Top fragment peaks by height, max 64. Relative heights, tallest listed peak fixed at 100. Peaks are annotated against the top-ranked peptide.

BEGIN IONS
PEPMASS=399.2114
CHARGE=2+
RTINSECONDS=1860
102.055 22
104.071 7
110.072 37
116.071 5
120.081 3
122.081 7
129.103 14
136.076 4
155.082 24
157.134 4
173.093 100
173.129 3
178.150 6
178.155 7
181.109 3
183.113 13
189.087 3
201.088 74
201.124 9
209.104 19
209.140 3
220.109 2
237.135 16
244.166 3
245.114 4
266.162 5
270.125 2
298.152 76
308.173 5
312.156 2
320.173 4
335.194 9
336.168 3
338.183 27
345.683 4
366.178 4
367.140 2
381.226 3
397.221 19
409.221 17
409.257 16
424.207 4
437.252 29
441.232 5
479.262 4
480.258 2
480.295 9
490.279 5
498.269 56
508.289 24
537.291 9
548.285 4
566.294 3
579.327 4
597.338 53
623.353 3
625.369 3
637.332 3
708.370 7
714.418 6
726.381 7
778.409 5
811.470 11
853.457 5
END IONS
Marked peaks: 298.15: y3; 397.22: y4; 498.27: y5; 597.34: y6; 726.38: y7; 201.09: b2; 637.33: b6; 708.37: b7; 480.26: y5-H2O; 579.33: y6-H2O; 345.68: b7-H2O^2+; 173.09: a2; 173.13: VT-CO internal; 181.11: HA-CO internal; 183.11: VT-H2O internal; 201.12: VT internal; 209.10: HA internal; 209.14: VH-CO internal; 237.14: VH internal; 308.17: VHA internal; 320.17: TVH-H2O internal; 338.18: TVH internal; 409.22: TVHA internal; 437.25: VTVH internal; 102.06: imm. E; 110.07: imm. H
Sequences that fit: {"AEVTVHAA": "99%"}
Mods: none; Molecular formula: C34H56N10O12; Error: +0.4 ppm; Explained intensity: 72%; Cleavages seen: 7 of 7; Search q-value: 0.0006; Species: Homo sapiens; Observed mass: 796.408 Da; Order not fixed by the main ion series: none

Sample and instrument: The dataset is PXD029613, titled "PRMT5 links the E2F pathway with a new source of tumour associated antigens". Sampled organism(s): Homo sapiens. Sample conditions: strain: HCT116; material: colon cancer cells. No protease was used to prepare these peptides. Instrument used: Orbitrap Fusion Lumos.